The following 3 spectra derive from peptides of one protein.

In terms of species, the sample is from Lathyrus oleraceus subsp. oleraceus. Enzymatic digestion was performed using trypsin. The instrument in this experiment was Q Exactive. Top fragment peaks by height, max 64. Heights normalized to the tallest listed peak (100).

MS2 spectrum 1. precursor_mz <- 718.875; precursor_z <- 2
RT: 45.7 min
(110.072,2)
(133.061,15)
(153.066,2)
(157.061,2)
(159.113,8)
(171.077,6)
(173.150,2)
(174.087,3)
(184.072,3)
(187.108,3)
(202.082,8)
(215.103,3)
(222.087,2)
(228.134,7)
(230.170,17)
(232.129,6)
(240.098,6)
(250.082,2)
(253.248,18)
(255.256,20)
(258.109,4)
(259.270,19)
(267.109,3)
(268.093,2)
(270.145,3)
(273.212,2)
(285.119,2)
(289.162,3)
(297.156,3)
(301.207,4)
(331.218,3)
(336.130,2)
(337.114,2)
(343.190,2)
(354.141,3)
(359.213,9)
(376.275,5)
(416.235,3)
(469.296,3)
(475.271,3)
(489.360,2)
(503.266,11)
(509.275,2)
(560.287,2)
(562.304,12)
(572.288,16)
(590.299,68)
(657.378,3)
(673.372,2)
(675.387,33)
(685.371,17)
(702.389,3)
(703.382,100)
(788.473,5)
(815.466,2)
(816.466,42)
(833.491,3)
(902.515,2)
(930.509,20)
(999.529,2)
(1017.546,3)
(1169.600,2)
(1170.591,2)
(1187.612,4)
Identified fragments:
* 133.061 = y1
* 159.113 = int(SV-CO)
* 174.087 = int(NS-CO)
* 184.072 = int(NS-H2O)
* 187.108 = int(SV)
* 202.082 = int(NS)
* 215.103 = y2-NH3
* 228.134 = int(IN)
* 230.170 = whole tag
* 232.129 = y2
* 331.218 = a1
* 359.213 = b1
* 416.235 = b2
* 475.271 = a3
* 503.266 = b3
* 562.304 = a4
* 572.288 = b4-H2O
* 590.299 = b4
* 675.387 = a5
* 685.371 = b5-H2O
* 703.382 = b5
* 788.473 = a6
* 816.466 = b6
* 902.515 = a7
* 930.509 = b7
* 999.529 = b8-H2O
* 1017.546 = b8
* 1187.612 = b10-H2O
Candidate sequences:
- (tmt)-EGSSIINSTSVN [99%]

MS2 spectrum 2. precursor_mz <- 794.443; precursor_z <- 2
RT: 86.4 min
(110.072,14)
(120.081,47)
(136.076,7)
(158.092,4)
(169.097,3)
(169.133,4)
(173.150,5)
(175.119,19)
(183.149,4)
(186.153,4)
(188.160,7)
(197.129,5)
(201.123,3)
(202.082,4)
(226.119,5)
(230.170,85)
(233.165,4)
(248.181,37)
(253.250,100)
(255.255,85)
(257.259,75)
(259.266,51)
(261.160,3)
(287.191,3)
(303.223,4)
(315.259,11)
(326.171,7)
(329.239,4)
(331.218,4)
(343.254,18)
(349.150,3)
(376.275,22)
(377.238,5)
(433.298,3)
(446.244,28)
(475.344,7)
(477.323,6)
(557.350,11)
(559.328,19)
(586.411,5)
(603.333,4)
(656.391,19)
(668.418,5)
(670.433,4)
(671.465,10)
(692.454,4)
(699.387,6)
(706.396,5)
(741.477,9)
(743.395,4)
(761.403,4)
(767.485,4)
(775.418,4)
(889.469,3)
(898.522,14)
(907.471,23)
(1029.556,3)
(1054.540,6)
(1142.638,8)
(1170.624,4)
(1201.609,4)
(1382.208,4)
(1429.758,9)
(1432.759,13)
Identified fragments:
* 120.081 = Imm-F
* 158.092 = y1-NH3
* 175.119 = y1
* 230.170 = whole tag
* 303.223 = a1
* 331.218 = b1
* 446.244 = b2
* 559.328 = b3
* 706.396 = b4
* 775.418 = b5-H2O
* 889.469 = b6-H2O
* 907.471 = b6
* 1029.556 = y8
* 1054.540 = b7
* 1142.638 = y9
* 1201.609 = b8
Candidate sequences:
- (tmt)-TN(deam)IFSNFFLVR [99%]

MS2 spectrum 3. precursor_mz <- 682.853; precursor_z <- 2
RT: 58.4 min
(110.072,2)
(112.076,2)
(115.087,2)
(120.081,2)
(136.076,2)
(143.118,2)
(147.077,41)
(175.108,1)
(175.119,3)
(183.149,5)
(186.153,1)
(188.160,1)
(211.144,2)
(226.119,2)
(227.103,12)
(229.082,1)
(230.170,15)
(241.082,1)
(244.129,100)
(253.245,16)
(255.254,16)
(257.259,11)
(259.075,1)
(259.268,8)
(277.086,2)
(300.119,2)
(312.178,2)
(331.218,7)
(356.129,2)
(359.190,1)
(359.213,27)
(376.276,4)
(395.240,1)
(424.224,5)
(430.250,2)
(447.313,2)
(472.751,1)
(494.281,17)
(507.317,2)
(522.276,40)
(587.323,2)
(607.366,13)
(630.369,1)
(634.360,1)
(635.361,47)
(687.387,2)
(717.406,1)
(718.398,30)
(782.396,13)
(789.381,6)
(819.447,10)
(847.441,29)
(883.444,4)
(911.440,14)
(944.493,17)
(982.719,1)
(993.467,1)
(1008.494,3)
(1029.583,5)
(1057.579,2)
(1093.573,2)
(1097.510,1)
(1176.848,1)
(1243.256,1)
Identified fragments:
* 136.076 = Imm-Y
* 147.077 = y1
* 183.149 = int(PL-CO)
* 211.144 = int(PL)
* 226.119 = y2-H2O
* 227.103 = y2-NH3
* 230.170 = whole tag
* 244.129 = y2
* 259.075 = int(M(ox)E-H2O)
* 277.086 = int(M(ox)E)
* 331.218 = a1
* 359.213 = b1
* 494.281 = a2
* 522.276 = b2
* 607.366 = a3
* 635.361 = b3
* 718.398 = b4-CH4SO
* 782.396 = b4
* 847.441 = b5-CH4SO
* 883.444 = a5
* 911.440 = b5
* 944.493 = b6-CH4SO
* 1008.494 = b6
* 1057.579 = b7-CH4SO
Candidate sequences:
- (tmt)-EYLM(ox)EPLPQ [99%]

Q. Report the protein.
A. NADPH-dependent aldehyde reductase 1 (KIW84_040221, A0A9D4X4R2, Pisum sativum).

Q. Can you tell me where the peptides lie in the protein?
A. EYLMEPLPQ (20-28), TNIFSNFFLVR (157-167), EGSSIINSTSVN (175-186).

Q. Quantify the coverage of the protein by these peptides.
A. They cover 11% of the protein, 32 of its 293 residues.